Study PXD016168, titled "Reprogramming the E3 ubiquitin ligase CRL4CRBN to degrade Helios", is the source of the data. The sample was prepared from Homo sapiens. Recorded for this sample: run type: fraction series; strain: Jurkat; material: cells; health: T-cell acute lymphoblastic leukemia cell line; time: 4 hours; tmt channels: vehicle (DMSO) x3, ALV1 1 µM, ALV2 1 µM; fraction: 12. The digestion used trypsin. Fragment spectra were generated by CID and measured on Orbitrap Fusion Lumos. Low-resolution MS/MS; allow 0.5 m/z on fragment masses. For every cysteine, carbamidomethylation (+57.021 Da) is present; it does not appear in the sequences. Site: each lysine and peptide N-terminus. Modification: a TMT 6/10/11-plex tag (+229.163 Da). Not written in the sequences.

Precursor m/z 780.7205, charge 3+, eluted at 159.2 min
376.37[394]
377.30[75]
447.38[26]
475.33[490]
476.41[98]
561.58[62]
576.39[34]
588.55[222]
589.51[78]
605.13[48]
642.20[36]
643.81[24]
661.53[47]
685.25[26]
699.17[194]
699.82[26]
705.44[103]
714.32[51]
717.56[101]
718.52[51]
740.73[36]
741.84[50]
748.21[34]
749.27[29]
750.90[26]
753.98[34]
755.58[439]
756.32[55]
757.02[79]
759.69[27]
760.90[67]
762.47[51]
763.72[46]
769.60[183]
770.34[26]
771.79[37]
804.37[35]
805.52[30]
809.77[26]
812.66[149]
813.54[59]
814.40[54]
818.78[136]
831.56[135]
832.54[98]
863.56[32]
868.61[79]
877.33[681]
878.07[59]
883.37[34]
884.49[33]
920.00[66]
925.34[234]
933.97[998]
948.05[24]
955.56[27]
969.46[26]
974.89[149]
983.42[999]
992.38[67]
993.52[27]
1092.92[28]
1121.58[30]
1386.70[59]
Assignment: HMSEFMECN[+0.9840]LNELVK (probable, 90%)
Mods: deamidation on N9; Calculated monoisotopic mass: 2339.1366 Da; Bond coverage: 10 of 14; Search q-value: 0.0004; Organism: Homo sapiens
Matched peaks: 376.37 (y1); 377.30 (y1 isotope); 475.33 (y2); 476.41 (y2 isotope); 588.55 (y3); 589.51 (y3 isotope); 699.17 (b9++); 714.32 (b4); 717.56 (y4); 718.52 (y4 isotope); 740.73 (y10++); 755.58 (b10++); 812.66 (b11++); 831.56 (y5); 877.33 (b12++); 983.42 (b14++); 992.38 (b6); 993.52 (b6 isotope); 1121.58 (b7)